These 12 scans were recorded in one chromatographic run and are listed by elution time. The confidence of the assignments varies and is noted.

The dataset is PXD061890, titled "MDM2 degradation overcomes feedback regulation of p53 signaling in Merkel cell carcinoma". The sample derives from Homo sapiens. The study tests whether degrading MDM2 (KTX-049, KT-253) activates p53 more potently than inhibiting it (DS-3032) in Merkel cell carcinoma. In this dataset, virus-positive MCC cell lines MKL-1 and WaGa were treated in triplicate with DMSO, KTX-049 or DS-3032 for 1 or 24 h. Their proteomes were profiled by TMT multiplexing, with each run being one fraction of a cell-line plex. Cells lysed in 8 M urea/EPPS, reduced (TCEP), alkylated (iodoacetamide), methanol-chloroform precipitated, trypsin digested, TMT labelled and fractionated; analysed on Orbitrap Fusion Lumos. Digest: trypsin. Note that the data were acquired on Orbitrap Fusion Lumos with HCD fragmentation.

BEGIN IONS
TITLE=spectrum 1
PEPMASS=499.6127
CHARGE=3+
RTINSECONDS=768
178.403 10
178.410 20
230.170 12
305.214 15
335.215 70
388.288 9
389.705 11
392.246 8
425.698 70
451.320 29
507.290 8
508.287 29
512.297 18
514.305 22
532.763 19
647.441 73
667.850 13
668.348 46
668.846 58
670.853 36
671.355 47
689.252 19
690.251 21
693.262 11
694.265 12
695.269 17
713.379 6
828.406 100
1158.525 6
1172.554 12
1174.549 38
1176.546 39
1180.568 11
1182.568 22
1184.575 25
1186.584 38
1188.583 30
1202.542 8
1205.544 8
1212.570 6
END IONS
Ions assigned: cleaved tag 305.21; b1 392.25; y1 451.32; y3 647.44; b4 713.38
Matches: {"[TMTpro]-STGYDPVK[TMTpro] + a sodium ion in place of a proton (+21.982 Da) (site open)": "low"}

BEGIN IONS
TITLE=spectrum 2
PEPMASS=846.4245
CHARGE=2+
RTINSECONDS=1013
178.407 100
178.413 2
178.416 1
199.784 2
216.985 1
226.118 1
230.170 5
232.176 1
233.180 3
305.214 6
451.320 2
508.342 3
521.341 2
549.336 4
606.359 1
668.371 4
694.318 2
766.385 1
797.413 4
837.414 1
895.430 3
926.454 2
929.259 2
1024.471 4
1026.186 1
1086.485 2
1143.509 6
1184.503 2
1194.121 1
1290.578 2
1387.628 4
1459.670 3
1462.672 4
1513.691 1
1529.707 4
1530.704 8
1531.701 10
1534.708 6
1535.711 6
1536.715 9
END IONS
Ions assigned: cleaved tag 305.21; y1 451.32; y2 508.34; a2 521.34; b2 549.34; b3 606.36; y3 668.37; b4 766.39; y4 797.41; precursor-H2O(2+) 837.41; b5 895.43; y5 926.45; b6 1024.47; y6 1086.49; y7 1143.51; b7 1184.50; y8 1290.58
Matches: {"[TMTpro]-PFGC[Carbamidomethyl]EEC[Carbamidomethyl]GK[TMTpro]": "high"}
Calculated mass: 1690.8304 Da | Mass error: +2.4 ppm | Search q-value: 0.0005 | Residues the ladder does not order: none

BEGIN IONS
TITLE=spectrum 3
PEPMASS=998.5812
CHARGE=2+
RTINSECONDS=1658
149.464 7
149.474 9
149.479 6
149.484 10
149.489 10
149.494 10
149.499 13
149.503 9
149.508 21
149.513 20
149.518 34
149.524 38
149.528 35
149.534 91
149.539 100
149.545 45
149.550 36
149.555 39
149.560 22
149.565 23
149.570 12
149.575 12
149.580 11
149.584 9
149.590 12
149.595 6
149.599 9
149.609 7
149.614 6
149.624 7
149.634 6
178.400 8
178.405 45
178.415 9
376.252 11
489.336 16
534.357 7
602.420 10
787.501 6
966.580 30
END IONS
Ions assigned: no ion series assigned
Matches: no peptide assigned

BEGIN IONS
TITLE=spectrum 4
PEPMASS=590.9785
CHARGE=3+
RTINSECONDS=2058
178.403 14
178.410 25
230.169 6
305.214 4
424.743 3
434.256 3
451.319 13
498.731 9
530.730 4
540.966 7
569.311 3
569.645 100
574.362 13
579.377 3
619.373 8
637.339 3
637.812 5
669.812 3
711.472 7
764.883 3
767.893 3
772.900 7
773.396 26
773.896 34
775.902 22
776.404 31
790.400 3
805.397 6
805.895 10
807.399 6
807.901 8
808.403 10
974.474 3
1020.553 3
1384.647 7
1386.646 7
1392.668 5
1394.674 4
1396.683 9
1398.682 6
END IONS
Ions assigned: cleaved tag 305.21; y4(2+) 424.74; b1 434.26; y1 451.32; precursor-CH4SO(3+) 569.65; a3 619.37; y3 711.47; b4-H2O 776.40
Matches: {"[TMTpro]-ENVM[Oxidation]EDFLK[TMTpro] with a sodium ion in place of a proton (+21.982 Da) (unlocalised)": "low"}

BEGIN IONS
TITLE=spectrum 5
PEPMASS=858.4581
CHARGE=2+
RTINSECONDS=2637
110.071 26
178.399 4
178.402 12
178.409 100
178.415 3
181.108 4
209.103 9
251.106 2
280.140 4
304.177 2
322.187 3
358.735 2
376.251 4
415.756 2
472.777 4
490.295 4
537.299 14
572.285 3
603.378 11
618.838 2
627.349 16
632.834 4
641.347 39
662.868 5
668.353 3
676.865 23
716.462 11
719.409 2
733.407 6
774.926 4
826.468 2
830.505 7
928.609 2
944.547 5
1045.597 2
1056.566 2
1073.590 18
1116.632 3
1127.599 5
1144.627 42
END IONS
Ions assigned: immonium H 110.07; int(AH-CO) 181.11; int(AH) 209.10; y2 251.11; int(AHA) 280.14; int(HAI) 322.19; b1 376.25; b2 490.30; y5 572.29; b3 603.38; b9-NH3(2+) 632.83; b9(2+) 641.35; b10-NH3(2+) 668.35; b10(2+) 676.87; b4 716.46; b11(2+) 733.41; b12-H2O(2+) 774.93; b5 830.51; b6 944.55; a7 1045.60; b7-NH3 1056.57; b7 1073.59; a8 1116.63; b8-NH3 1127.60; b8 1144.63
Matches: {"[TMTpro]-ANLLNNEAHAITM": "high"}
Calculated mass: 1714.8997 Da | Mass error: +1.1 ppm | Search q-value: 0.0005 | Source protein: ATP-dependent DNA helicase Q1 (RECQL, P46063) | Protein positions: 576-588 | Protein's organism: Homo sapiens | Residues the ladder does not order: T12-M13

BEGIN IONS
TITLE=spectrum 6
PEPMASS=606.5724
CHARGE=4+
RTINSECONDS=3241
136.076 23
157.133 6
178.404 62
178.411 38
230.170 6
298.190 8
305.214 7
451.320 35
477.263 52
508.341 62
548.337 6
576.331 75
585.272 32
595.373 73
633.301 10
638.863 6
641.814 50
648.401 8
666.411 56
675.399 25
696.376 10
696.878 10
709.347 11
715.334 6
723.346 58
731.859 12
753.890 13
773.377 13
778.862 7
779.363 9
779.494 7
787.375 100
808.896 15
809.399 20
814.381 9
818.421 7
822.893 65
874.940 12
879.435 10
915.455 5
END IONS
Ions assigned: immonium Y 136.08; y3(2+) 298.19; cleaved tag 305.21; y1 451.32; b2 477.26; y2 508.34; a3 548.34; b3 576.33; y3 595.37; y4-H2O 648.40; y4 666.41; b4 675.40; y10(2+) 696.38; y10(2+)+i 696.88; y11(2+) 753.89; y5 779.49; y12-NH3(2+) 809.40; y13(2+) 874.94
Matches: {"[TMTpro]-GDVVNQDDLYQALASGK[TMTpro] with a sodium ion in place of a proton (+21.982 Da); the site is not settled": "fairly high"}
Source protein: Glyoxylate reductase/hydroxypyruvate reductase (GRHPR, Q9UBQ7) | Protein positions: 246-262 | Protein's organism: Homo sapiens

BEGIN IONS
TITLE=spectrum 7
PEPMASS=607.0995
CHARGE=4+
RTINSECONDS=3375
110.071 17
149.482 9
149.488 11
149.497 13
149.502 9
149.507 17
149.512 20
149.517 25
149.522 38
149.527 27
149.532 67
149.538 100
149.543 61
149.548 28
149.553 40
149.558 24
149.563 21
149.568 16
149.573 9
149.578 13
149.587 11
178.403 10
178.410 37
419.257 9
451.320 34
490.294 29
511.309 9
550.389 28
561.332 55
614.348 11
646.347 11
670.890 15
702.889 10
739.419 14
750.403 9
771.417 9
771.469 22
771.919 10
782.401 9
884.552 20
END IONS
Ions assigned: immonium H 110.07; b1 419.26; y1 451.32; b2 490.29; b7(2+) 511.31; y2 550.39; b3 561.33; y9-CH4SO(2+) 614.35; y9(2+) 646.35; y10-CH4SO(2+) 670.89; y10(2+) 702.89; y11-CH4SO(2+) 739.42; y11(2+) 771.42; b5 771.47; y11(2+)+i 771.92; b6 884.55
Matches: {"[TMTpro]-NAAPILHLSGM[Oxidation]DVTIVK[TMTpro], carrying a sodium ion in place of a proton (+21.982 Da) at an undetermined site": "fairly high"}
Source protein: Acylglycerol kinase, mitochondrial (AGK, Q53H12) | Protein positions: 83-99 | Protein's organism: Homo sapiens

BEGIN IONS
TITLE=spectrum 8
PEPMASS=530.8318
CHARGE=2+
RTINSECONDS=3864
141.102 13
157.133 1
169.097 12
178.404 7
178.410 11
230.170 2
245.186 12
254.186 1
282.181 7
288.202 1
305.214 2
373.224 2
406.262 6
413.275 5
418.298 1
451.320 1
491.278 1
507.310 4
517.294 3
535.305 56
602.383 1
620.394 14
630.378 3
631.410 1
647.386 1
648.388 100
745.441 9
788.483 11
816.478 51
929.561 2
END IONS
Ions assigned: int(PA-CO) 141.10; int(PA) 169.10; y2 245.19; int(IPA) 282.18; cleaved tag 305.21; b1 406.26; y4 413.28; a2 507.31; b2-H2O 517.29; b2 535.31; a3 620.39; b3-H2O 630.38; b3 648.39; b4 745.44; a5 788.48; b5 816.48; b6 929.56
Matches: {"[TMTpro]-TEIPALL": "high"}
Calculated mass: 1059.6501 Da | Mass error: -0.9 ppm | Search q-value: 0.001 | Source protein: Nuclear receptor-interacting protein 2 (NRIP2, Q9BQI9) | Protein positions: 155-161 | Protein's organism: Homo sapiens | Residues the ladder does not order: none

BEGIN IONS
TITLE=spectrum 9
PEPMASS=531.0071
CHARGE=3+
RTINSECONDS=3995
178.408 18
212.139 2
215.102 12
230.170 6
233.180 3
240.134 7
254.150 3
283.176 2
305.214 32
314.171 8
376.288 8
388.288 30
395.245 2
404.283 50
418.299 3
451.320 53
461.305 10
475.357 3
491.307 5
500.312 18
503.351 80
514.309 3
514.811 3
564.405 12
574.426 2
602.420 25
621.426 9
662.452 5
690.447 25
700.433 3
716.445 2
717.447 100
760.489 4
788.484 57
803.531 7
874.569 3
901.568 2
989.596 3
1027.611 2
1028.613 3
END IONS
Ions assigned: int(VD) 215.10; int(LS[Dehydrated]G) 240.13; int(ALS[Dehydrated]) 254.15; cleaved tag 305.21; int(VVD) 314.17; a1 376.29; b1 404.28; y1 451.32; a2 475.36; b2 503.35; y2 564.41; a3 574.43; b3 602.42; y3 621.43; y4 690.45; b4 717.45; a5 760.49; b5 788.48; y5 803.53; y6 874.57; b6 901.57; y7 989.60; b8 1027.61; b8+i 1028.61
Matches: {"[TMTpro]-VVVDALS[Dehydrated]GLK[TMTpro]": "fairly high"}
Calculated mass: 1590.0002 Da | Mass error: -0.4 ppm | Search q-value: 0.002 | Source protein: Creatine kinase U-type, mitochondrial (CKMT1A, P12532) | Protein positions: 190-199 | Protein's organism: Homo sapiens | Residues the ladder does not order: none

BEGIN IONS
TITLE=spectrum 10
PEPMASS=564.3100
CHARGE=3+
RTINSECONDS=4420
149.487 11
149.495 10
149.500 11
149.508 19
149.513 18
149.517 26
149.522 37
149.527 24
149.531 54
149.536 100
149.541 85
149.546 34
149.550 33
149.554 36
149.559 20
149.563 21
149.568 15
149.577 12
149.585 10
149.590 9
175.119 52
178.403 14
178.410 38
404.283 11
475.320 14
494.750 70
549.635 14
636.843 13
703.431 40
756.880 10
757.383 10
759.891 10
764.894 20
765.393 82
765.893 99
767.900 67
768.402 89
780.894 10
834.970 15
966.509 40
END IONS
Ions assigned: y1 175.12; b1 404.28; b2 475.32; y8 966.51
Matches: {"[TMTpro]-VALDMTTLTIMR with a sodium ion in place of a proton (+21.982 Da); the site is not settled": "very low"}

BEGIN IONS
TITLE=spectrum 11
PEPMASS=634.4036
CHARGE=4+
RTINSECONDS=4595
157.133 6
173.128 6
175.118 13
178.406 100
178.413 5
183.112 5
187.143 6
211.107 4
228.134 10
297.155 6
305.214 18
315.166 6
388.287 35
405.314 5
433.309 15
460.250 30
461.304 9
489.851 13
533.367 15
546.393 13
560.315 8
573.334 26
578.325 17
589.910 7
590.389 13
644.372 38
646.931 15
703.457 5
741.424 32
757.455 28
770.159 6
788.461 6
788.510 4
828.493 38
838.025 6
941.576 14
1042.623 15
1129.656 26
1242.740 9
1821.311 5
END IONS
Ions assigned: y1 175.12; b2-NH3 211.11; b2 228.13; b3-H2O 297.16; cleaved tag 305.21; b3 315.17; y4 460.25; int(IK[TMTpro]) 546.39; y5 573.33; y6 644.37; b6(2+) 646.93; y7 757.46; b9-H2O(2+) 788.51; y8 828.49; y13(2+) 838.03; y9 941.58; y10 1042.62; y11 1129.66; y12 1242.74
Matches: {"LNSIK[TMTpro]K[TMTpro]LSTIALALGVER": "high"}
Calculated mass: 2533.5816 Da | Mass error: +1.4 ppm | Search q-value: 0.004 | Residues the ladder does not order: L1-N2, I4-K5, G15-E17

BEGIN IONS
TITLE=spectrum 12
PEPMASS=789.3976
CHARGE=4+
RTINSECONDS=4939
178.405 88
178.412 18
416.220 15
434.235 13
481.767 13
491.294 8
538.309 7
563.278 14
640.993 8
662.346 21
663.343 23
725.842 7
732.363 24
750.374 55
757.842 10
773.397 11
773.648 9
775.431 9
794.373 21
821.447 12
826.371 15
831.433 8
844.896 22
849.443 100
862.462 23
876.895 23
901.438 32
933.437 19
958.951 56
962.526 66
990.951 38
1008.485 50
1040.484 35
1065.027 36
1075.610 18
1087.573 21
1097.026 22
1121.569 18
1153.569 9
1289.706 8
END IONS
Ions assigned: y4 434.24; b1 491.29; y5 563.28; y6 662.35; b3 663.34; y13-CH4SO(2+) 725.84; b4-H2O 732.36; b4 750.37; y13(2+) 757.84; precursor-CH4SO(4+) 773.40; precursor-CH4SO(4+)+i 773.65; y7 775.43; y14-CH4SO(2+) 794.37; a5 821.45; y14(2+) 826.37; b5-H2O 831.43; y15-CH4SO(2+) 844.90; b5 849.44; y8 862.46; y15(2+) 876.90; y16-CH4SO(2+) 901.44; y16(2+) 933.44; y17-CH4SO(2+) 958.95; b6 962.53; y17(2+) 990.95; y18-CH4SO(2+) 1008.49; y18(2+) 1040.48; y19-CH4SO(2+) 1065.03; b7 1075.61; y10 1087.57; y19(2+) 1097.03; y20-CH4SO(2+) 1121.57; y20(2+) 1153.57; b9 1289.71
Matches: {"[TMTpro]-WGDSVLLVDLTHEEM[Oxidation]PQSIVEATSR with a sodium ion in place of a proton (+21.982 Da); the site is not settled": "fairly high"}
Source protein: Large ribosomal subunit protein uL4m (MRPL4, Q9BYD3) | Protein positions: 212-236 | Protein's organism: Homo sapiens